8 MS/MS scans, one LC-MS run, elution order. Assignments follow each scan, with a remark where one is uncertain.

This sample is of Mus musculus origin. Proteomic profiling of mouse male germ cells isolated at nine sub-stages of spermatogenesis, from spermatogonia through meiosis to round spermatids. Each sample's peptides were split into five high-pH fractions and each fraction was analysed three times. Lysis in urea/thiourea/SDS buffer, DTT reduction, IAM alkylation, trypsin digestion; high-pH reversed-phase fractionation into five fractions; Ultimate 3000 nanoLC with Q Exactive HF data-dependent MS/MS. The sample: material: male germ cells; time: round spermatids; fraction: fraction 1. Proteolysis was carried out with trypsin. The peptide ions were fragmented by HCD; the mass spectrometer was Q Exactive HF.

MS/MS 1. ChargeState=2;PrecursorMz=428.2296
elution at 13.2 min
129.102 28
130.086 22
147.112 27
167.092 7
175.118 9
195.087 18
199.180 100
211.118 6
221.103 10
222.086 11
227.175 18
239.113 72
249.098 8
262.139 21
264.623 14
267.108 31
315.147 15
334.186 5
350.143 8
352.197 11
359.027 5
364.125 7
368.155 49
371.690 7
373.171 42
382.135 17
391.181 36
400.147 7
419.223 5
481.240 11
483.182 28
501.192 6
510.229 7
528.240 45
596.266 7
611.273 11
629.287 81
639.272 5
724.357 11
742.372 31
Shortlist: {"LLTHEDK": "99%"}
Calculated mass: 854.4498 Da
Precursor mass error: -6.0 ppm
Backbone bonds with an ion: 6 of 6
Organism: Mus musculus
Order not fixed by the main ion series: none
Interpreted peaks: 147.112 y1; 262.139 y2; 391.181 y3; 528.240 y4; 264.623 y4 2+; 629.287 y5; 315.147 y5 2+; 742.372 y6; 371.690 y6 2+; 227.175 b2; 129.102 y1-H2O; 130.086 y1-NH3; 373.171 y3-H2O; 510.229 y4-H2O; 611.273 y5-H2O; 724.357 y6-H2O; 199.180 a2; 419.223 precursor-H2O 2+; 211.118 TH-CO internal; 221.103 TH-H2O internal; 239.113 TH internal; 249.098 HE-H2O internal; 267.108 HE internal; 334.186 LTH-H2O internal; 350.143 THE-H2O internal; 352.197 LTH internal; 364.125 HED-H2O internal; 368.155 THE internal; 382.135 HED internal; 481.240 LTHE internal; 483.182 THED internal

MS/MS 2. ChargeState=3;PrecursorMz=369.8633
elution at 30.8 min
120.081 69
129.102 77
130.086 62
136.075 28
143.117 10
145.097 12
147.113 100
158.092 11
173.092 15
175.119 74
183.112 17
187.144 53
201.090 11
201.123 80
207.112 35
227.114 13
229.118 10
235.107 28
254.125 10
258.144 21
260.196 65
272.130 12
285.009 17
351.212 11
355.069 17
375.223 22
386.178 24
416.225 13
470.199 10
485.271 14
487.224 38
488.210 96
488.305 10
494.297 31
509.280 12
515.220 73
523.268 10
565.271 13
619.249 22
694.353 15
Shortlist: {"NRDEVSFIK": "99%"}
Calculated mass: 1106.5720 Da
Precursor mass error: -3.6 ppm
Backbone bonds with an ion: 5 of 8
Organism: Mus musculus
Order not fixed by the main ion series: N1-D3, S6-F7
Interpreted peaks: 147.113 y1; 260.196 y2; 494.297 y4; 386.178 b3; 515.220 b4; 129.102 y1-H2O; 130.086 y1-NH3; 254.125 b2-NH3; 487.224 a4; 120.081 immonium F

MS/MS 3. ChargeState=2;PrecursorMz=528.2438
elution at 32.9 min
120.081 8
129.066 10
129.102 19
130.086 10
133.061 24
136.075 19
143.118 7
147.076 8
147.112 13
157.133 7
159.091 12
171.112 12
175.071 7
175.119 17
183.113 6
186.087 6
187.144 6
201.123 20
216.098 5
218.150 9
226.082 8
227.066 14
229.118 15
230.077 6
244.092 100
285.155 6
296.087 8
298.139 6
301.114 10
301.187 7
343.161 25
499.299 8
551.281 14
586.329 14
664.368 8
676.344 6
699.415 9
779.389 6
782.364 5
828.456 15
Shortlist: {"ESYC[+57.0215]LVER": "90%"}
Calculated mass: 1054.4753 Da
Precursor mass error: -2.2 ppm
Backbone bonds with an ion: 2 of 7
Organism: Mus musculus
Order not fixed by the main ion series: E1-Y3, C4-E7
Interpreted peaks: 175.119 y1; 676.344 y5; 136.075 immonium Y

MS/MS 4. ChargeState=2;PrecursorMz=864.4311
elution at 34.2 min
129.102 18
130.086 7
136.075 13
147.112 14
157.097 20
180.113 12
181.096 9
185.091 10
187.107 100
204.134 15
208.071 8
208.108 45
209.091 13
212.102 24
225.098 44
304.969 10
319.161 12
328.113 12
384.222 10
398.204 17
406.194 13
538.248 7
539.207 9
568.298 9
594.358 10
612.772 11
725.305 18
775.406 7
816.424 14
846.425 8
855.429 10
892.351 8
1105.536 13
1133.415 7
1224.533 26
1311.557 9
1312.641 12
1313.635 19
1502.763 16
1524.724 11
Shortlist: {"QPPSPASKPLPDDPNPA": "90%"}
Calculated mass: 1726.8526 Da
Precursor mass error: -2.9 ppm
Backbone bonds with an ion: 4 of 16
Organism: Mus musculus
Order not fixed by the main ion series: Q1-P2, P3-L10, P11-D13, P14-N15, P16-A17
Interpreted peaks: 187.107 y2; 398.204 y4; 725.305 y7; 1502.763 y15; 208.108 b2-H2O; 209.091 b2-NH3; 775.406 b8-H2O; 1312.641 b13-H2O; 1313.635 b13-NH3; 1524.724 b15-NH3; 855.429 precursor-H2O 2+; 157.097 PS-CO internal; 185.091 PS internal; 212.102 PN internal; 328.113 PDD internal; 384.222 PASK internal; 538.248 PLPDD internal; 539.207 PDDPN internal; 594.358 PASKPL internal

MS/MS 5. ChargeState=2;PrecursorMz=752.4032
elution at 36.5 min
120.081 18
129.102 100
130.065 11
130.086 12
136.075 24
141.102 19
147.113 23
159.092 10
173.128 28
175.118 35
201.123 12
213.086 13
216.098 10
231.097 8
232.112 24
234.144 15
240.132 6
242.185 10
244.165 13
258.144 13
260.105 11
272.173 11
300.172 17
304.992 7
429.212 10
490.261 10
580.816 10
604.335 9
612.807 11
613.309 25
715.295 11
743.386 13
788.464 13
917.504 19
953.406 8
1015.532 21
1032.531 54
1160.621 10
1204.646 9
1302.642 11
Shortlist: {"IWEVKEELKDSK": "90%"}
Calculated mass: 1502.7981 Da
Precursor mass error: -4.1 ppm
Backbone bonds with an ion: 4 of 11
Organism: Mus musculus
Order not fixed by the main ion series: I1-W2, V4-D10
Interpreted peaks: 147.113 y1; 234.144 y2; 1204.646 y10; 300.172 b2; 429.212 b3; 129.102 y1-H2O; 130.086 y1-NH3; 272.173 a2; 159.092 immonium W

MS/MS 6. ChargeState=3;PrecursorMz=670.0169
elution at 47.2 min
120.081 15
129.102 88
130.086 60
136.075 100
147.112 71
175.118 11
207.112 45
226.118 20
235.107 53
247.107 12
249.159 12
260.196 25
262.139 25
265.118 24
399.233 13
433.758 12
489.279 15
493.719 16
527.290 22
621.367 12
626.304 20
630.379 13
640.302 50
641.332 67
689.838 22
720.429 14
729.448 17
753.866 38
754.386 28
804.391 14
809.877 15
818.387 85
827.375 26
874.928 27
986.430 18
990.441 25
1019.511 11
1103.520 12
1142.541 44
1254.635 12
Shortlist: {"RLEQNLSGEDHVQELLK": "99%"}
Calculated mass: 2007.0385 Da
Precursor mass error: -4.8 ppm
Backbone bonds with an ion: 11 of 16
Organism: Mus musculus
Order not fixed by the main ion series: R1-E3, S7-D10
Interpreted peaks: 147.112 y1; 260.196 y2; 630.379 y5; 729.448 y6; 433.758 y7 2+; 1254.635 y11; 399.233 b3; 527.290 b4; 641.332 b5; 1142.541 b10; 640.302 b11 2+; 689.838 b12 2+; 753.866 b13 2+; 818.387 b14 2+; 874.928 b15 2+; 129.102 y1-H2O; 130.086 y1-NH3; 809.877 b14-NH3 2+

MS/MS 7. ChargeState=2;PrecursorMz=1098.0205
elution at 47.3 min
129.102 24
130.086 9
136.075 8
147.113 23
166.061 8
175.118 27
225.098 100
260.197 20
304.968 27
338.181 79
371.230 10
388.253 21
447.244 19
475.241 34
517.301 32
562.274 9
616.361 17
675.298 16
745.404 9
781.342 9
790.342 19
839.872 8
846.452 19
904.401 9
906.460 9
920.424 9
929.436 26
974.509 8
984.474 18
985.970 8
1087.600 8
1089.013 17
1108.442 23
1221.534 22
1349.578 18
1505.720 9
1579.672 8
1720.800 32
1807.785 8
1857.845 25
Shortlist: {"SHIHSQC[+57.0215]EELQTEVEQLK": "99%"}
Calculated mass: 2194.0324 Da
Precursor mass error: -2.7 ppm
Backbone bonds with an ion: 14 of 17
Organism: Mus musculus
Order not fixed by the main ion series: S1-H2, C7-E9
Interpreted peaks: 147.113 y1; 260.197 y2; 388.253 y3; 517.301 y4; 616.361 y5; 745.404 y6; 846.452 y7; 974.509 y8; 1087.600 y9; 1505.720 y12; 1720.800 y14; 1857.845 y15; 929.436 y15 2+; 985.970 y16 2+; 225.098 b2; 338.181 b3; 475.241 b4; 562.274 b5; 1108.442 b9; 1221.534 b10; 1349.578 b11; 675.298 b11 2+; 1579.672 b13; 790.342 b13 2+; 839.872 b14 2+; 1807.785 b15; 904.401 b15 2+; 129.102 y1-H2O; 130.086 y1-NH3; 371.230 y3-NH3; 920.424 y15-H2O 2+; 781.342 b13-H2O 2+; 447.244 a4; 1089.013 precursor-H2O 2+

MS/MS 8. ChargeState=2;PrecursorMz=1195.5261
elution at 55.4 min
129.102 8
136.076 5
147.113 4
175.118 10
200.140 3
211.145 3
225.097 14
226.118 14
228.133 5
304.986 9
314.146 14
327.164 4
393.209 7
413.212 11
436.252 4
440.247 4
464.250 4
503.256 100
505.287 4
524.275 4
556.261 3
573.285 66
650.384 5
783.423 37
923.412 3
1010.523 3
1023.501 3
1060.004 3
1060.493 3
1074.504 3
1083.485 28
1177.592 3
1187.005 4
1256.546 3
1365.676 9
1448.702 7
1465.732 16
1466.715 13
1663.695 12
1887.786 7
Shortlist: {"HSPPELSQEEFGESFADPGSSR": "60%"}
Interpreted peaks: 175.118 y1; 503.256 y5; 923.412 y9; 1256.546 y12; 1083.485 y20 2+; 225.097 b2; 1887.786 b17; 1187.005 precursor-NH3 2+